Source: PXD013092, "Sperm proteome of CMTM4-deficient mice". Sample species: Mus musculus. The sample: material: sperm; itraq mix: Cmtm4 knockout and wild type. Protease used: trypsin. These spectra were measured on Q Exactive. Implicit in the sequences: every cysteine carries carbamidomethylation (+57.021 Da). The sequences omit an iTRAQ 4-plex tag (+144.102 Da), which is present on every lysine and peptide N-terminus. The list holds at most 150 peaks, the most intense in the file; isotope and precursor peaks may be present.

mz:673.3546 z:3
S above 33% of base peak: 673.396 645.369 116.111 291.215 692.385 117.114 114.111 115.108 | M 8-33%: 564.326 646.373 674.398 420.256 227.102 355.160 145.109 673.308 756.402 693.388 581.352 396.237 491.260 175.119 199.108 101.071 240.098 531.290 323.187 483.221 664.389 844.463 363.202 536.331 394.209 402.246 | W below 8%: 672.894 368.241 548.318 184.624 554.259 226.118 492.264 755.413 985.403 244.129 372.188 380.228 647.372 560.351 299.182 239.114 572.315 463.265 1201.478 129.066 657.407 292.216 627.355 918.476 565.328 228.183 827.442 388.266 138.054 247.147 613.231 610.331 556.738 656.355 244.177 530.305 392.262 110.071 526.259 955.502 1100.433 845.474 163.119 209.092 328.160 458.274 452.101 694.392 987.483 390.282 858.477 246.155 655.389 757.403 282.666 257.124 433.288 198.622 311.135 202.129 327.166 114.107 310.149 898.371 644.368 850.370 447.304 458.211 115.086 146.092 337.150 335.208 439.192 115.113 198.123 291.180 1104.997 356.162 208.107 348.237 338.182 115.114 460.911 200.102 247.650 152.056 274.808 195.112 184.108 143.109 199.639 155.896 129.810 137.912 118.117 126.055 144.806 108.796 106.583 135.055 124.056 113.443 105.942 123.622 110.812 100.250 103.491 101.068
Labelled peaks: y4 645.369, reporter ion 116.111, y1 291.215, b6 692.385, reporter ion 117.114, reporter ion 114.111, reporter ion 115.108, b5 564.326, y4 isotope 646.373, y2 420.256, int. PE 227.102, int. QPE 355.160, whole tag 145.109, y5-NH3 756.402, b6 isotope 693.388, b3 396.237, int. PPPAQ 491.260, int. PE-CO 199.108, Imm-Q 101.071, y3-NH3 531.290, y4(2+) 323.187, int. QPEQ 483.221, a6 664.389, y6 844.463, int. PPPA 363.202, a5 536.331, int. PPAQ 394.209, y2-H2O 402.246, a3 368.241, y3 548.318, int. PEQQA 554.259, int. QP 226.118, int. PPPAQ isotope 492.264, y5-H2O 755.413, y4 2nd isotope 647.372, b2 299.182, y1 isotope 292.216, y4-H2O 627.355, b8 918.476, b5 isotope 565.328, y6-NH3 827.442, y3-H2O 530.305, y7-NH3 955.502, y6 isotope 845.474, int. PE-H2O 209.092, int. QQA 328.160, b6 2nd isotope 694.392, y5-NH3 isotope 757.403, int. QQ 257.124, b1 202.129, reporter ion 114.107, int. QPE-H2O 337.150, reporter ion 115.113, int. QP-CO 198.123, int. QPE isotope 356.162, reporter ion 115.114, int. AQ 200.102, int. PP 195.112, reporter ion isotope 118.117
Putative peptide: GPPPAQPEQQAQPQEK - 0.99
Monoisotopic mass: 2017.0472 Da
Precursor mass error: -2.6 ppm
Bonds covered: 11 of 15
Protein's organism: Mus musculus